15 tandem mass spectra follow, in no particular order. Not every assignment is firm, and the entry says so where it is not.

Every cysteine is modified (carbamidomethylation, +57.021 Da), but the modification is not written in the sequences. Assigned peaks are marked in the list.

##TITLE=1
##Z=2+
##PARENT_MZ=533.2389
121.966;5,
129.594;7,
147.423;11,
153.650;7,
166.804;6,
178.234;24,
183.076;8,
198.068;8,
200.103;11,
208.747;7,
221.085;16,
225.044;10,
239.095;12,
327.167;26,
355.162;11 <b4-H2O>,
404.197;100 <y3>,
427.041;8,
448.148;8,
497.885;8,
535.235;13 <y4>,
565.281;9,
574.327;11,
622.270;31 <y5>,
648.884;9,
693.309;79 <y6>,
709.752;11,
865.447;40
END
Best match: EGSVASMPCK - fairly confident
Calculated mass: 1064.4631 Da
Mass error: +0.2 ppm
Precursor neutral mass: 1064.463 Da

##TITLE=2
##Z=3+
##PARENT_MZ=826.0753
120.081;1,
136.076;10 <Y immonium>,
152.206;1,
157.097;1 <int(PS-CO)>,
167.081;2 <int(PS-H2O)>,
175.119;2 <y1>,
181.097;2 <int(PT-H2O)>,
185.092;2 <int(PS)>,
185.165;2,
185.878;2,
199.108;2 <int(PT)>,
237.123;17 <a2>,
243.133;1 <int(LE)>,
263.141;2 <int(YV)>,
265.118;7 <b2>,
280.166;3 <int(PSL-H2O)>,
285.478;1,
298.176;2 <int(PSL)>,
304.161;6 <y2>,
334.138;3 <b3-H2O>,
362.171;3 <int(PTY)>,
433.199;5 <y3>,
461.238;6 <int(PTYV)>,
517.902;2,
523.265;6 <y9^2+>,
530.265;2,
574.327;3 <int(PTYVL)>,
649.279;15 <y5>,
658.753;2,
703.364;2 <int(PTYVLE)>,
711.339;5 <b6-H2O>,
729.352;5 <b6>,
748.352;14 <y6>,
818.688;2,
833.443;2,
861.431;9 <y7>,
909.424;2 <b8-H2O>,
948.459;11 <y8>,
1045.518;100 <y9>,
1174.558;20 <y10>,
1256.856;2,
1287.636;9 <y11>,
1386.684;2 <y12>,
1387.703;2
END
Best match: TYSYTLPTYVLEPSLVTDEER - confident
Calculated mass: 2475.2057 Da
Mass error: -0.7 ppm
Precursor neutral mass: 2475.204 Da

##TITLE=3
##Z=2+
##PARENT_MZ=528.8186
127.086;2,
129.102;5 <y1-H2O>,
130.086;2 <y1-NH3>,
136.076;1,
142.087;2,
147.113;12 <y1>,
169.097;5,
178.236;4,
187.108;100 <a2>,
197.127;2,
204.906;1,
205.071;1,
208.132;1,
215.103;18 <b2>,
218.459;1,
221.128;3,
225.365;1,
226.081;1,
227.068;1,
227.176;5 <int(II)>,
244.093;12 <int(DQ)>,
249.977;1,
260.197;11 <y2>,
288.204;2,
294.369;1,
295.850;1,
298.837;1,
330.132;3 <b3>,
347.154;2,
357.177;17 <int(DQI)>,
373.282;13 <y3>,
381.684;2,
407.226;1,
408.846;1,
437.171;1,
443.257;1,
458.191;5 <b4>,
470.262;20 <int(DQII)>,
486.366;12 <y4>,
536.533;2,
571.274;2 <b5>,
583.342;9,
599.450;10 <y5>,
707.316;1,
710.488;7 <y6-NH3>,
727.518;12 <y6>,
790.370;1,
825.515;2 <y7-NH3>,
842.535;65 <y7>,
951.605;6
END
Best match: DVDQIIILK - confident
Calculated mass: 1055.6227 Da
Mass error: -0.0 ppm
Precursor neutral mass: 1055.623 Da

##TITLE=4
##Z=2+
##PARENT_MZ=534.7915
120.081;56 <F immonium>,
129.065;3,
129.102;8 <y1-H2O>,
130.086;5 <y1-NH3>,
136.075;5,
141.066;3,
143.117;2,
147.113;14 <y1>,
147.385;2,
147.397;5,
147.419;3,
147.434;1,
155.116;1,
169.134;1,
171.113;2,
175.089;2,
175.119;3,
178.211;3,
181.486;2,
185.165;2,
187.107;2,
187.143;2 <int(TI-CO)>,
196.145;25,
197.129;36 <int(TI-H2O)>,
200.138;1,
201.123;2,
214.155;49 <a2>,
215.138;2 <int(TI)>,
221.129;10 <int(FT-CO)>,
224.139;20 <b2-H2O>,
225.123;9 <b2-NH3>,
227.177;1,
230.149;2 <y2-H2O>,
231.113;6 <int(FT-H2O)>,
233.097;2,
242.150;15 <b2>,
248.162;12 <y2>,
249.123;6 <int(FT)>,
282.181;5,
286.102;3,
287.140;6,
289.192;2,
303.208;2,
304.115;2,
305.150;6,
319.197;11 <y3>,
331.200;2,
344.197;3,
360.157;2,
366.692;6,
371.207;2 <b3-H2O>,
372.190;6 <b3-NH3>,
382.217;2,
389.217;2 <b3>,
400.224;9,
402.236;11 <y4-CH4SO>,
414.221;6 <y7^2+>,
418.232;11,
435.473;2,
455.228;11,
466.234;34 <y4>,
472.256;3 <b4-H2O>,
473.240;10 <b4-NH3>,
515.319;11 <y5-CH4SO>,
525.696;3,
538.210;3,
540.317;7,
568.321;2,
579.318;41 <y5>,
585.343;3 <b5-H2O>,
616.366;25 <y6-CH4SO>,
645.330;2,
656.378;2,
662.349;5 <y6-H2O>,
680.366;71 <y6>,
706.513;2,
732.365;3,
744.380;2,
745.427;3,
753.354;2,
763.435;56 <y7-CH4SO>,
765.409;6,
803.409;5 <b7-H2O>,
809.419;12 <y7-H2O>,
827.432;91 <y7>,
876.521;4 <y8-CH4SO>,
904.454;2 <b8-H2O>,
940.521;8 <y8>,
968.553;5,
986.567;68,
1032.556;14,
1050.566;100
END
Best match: QLFTIM[Oxidation]ATK - confident
Calculated mass: 1067.5685 Da
Mass error: -0.1 ppm
Precursor neutral mass: 1067.568 Da

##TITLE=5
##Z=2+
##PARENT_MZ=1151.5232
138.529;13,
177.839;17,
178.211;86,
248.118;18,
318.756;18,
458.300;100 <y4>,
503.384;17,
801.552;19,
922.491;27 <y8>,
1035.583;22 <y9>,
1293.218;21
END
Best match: ACETM[Oxidation]DGCLNVLATEYPTIK - tentative
Precursor neutral mass: 2301.032 Da

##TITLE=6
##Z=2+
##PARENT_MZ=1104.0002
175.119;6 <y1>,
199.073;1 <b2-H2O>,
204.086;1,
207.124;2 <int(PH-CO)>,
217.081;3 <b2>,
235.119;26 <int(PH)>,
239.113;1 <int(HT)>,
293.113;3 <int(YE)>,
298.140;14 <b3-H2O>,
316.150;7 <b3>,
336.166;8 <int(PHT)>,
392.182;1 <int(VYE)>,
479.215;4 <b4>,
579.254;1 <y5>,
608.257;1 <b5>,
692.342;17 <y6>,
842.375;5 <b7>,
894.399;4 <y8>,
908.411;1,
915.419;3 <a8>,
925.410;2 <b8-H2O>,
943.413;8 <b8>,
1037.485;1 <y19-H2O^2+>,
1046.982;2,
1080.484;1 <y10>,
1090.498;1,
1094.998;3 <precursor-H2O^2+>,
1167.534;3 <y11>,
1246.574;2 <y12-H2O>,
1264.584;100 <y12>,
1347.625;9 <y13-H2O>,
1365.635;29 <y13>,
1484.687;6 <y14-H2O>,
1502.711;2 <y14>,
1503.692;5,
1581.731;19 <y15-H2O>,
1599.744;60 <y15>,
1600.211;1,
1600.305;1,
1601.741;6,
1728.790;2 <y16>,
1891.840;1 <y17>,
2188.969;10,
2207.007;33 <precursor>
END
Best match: DTVYEPHTPSSVSDLSAMDR - confident
Calculated mass: 2205.9848 Da
Mass error: +0.5 ppm
Precursor neutral mass: 2205.986 Da

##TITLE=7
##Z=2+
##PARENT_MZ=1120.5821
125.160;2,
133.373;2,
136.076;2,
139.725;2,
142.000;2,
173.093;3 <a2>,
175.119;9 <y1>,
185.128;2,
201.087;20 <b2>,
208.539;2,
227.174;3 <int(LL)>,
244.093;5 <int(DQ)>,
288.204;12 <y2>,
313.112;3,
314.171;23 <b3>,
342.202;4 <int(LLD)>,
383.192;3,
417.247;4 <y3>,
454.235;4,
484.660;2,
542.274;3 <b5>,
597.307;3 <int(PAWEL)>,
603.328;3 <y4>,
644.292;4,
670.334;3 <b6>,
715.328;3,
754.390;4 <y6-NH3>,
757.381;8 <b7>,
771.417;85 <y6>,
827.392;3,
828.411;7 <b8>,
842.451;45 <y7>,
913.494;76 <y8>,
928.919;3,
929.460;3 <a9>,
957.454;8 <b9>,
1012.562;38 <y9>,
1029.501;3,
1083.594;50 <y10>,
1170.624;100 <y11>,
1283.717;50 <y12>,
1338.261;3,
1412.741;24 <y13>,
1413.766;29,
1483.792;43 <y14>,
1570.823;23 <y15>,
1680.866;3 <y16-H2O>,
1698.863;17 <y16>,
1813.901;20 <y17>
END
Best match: AELLDQSAELSAVAAPAWELR - confident
Calculated mass: 2239.1485 Da
Mass error: +0.5 ppm
Precursor neutral mass: 2239.150 Da

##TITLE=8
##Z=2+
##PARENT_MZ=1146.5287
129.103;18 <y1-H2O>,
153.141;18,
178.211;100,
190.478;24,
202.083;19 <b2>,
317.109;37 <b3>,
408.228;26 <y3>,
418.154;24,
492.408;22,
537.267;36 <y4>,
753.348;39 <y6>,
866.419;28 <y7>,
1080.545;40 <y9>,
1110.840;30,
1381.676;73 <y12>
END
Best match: SNDYTSDKSDVITLTDENFK - fairly confident
Calculated mass: 2291.0441 Da
Mass error: -0.6 ppm
Precursor neutral mass: 2291.043 Da

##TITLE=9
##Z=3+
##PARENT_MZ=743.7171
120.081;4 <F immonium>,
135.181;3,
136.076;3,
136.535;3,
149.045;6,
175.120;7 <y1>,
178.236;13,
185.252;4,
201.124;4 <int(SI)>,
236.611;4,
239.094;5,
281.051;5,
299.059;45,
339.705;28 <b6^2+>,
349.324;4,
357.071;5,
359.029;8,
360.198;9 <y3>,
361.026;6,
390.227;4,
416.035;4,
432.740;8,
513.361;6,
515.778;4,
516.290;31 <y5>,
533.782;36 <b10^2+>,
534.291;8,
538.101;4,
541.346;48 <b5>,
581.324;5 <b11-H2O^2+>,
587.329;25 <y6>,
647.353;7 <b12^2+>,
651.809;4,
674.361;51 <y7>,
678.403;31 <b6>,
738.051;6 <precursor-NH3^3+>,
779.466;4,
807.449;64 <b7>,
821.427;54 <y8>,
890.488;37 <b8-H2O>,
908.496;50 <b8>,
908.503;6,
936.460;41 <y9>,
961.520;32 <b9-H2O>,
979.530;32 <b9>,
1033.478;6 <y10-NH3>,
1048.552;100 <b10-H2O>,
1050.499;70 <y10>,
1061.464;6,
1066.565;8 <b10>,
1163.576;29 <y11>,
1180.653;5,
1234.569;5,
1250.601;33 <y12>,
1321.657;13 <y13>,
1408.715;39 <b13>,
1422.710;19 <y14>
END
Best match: RLTGLHETASINDFSAGVANR - confident
Calculated mass: 2228.1298 Da
Mass error: -0.1 ppm
Precursor neutral mass: 2228.129 Da

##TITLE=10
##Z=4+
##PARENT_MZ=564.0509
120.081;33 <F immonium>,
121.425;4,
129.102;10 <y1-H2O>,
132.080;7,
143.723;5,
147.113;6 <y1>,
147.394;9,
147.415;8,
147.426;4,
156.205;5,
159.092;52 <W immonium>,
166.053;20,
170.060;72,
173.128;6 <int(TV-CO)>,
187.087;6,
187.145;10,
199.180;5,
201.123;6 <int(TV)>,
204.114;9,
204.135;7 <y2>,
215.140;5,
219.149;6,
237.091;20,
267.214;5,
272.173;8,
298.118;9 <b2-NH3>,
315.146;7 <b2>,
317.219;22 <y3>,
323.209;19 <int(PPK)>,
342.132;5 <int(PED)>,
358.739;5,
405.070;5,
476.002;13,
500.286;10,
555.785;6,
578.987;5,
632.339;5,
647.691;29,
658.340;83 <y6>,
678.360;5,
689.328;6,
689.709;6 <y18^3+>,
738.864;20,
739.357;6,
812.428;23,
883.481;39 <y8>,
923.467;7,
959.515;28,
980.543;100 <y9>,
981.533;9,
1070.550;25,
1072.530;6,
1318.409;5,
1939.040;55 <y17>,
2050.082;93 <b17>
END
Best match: WQTVVRPQMFPPKPEDLGK - fairly confident
Calculated mass: 2252.1776 Da
Mass error: -1.4 ppm
Precursor neutral mass: 2252.174 Da

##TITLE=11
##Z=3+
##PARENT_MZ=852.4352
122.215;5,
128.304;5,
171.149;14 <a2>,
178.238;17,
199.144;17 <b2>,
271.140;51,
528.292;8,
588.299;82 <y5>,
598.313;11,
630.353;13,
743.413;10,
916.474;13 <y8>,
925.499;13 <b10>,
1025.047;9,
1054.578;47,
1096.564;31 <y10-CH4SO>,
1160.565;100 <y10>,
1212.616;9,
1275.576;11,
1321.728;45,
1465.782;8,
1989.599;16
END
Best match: VVEPSSIAAAIELDPM[Oxidation]TNLPESQK - fairly confident
Calculated mass: 2554.2836 Da
Mass error: +0.1 ppm
Precursor neutral mass: 2554.284 Da

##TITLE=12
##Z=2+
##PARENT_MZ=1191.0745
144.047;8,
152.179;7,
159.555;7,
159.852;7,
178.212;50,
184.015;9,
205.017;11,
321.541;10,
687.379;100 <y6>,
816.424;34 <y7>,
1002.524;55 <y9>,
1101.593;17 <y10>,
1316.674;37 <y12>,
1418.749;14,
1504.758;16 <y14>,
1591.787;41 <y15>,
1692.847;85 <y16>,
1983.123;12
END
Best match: NGSETSLTSSTSQVSVEPSQSLR - fairly confident
Calculated mass: 2380.1354 Da
Mass error: -0.4 ppm
Precursor neutral mass: 2380.134 Da

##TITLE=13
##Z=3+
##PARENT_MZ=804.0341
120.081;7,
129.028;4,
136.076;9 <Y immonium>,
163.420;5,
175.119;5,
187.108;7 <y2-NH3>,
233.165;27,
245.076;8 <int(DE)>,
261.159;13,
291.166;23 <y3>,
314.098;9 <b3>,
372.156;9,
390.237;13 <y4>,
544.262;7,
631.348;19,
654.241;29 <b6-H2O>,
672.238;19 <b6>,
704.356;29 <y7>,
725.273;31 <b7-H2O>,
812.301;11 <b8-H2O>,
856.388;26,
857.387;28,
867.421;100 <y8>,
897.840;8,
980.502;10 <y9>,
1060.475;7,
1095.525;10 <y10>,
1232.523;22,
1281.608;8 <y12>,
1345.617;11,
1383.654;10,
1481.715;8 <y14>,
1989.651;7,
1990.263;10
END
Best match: [Gln->pyro-Glu]-QSDEQTASVVTDADIYDAQVSGK - fairly confident
Calculated mass: 2409.0820 Da
Mass error: -0.6 ppm
Precursor neutral mass: 2409.080 Da

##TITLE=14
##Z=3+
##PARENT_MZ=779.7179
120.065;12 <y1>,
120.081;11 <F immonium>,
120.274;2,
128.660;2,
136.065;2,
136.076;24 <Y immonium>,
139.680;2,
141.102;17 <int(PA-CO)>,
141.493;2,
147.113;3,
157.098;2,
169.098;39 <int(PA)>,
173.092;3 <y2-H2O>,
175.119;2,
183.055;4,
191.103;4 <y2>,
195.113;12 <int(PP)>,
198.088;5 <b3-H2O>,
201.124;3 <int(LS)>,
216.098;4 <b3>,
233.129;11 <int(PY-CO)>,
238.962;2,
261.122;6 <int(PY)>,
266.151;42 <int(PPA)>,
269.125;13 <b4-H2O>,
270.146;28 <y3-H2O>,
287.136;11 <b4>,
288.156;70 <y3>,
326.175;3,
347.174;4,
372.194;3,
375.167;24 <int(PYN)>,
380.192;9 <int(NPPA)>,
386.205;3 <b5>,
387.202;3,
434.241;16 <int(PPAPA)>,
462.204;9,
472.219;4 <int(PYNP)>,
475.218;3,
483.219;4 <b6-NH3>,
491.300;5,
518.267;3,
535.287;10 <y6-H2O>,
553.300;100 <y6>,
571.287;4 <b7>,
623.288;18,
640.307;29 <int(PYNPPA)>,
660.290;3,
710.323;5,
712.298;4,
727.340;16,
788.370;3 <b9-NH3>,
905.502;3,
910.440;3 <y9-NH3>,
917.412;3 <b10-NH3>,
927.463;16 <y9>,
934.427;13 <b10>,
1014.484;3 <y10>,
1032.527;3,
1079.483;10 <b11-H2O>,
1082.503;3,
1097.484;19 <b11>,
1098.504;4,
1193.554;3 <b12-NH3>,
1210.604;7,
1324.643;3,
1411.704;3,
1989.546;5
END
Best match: GASAVNAFSEYLLSPYNPPAPAT - confident
Calculated mass: 2336.1325 Da
Mass error: -0.3 ppm
Precursor neutral mass: 2336.132 Da

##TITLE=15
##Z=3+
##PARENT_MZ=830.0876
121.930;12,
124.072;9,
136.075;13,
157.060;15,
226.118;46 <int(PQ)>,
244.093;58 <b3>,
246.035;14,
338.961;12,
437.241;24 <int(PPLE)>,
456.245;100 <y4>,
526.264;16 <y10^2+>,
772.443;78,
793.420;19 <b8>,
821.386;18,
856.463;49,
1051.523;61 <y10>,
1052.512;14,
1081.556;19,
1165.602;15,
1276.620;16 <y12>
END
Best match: DGALPPLEPGPPAPQPANNAQPPDK - tentative
Precursor neutral mass: 2487.241 Da

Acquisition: Species listed for the study: Spodoptera frugiperda and Trichoplusia ni. Digest: trypsin. Where isotope peaks gave a fragment's charge, it was converted to its singly charged m/z.